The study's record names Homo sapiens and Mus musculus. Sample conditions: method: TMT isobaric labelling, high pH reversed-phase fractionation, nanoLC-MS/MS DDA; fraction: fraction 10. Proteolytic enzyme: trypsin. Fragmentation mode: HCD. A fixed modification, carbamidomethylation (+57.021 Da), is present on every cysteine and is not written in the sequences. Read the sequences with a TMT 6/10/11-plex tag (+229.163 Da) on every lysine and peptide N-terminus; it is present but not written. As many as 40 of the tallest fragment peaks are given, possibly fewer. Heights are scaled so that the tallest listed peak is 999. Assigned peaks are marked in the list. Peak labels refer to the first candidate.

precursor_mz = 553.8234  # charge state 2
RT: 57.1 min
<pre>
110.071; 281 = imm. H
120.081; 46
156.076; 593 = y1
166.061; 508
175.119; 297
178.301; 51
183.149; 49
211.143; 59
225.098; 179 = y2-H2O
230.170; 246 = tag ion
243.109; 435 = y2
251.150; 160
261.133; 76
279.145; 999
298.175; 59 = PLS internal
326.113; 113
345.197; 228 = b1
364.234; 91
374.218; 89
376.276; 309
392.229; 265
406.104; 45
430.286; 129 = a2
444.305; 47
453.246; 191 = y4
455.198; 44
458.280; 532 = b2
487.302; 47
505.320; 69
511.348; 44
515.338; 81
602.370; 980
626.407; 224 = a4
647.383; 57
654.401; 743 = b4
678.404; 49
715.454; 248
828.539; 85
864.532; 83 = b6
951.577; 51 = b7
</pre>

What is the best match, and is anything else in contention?
  DIPVPLSH, firm, 98%

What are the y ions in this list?
y1, y2 and y4.

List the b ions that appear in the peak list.
b1, b2, b4, b6 and b7.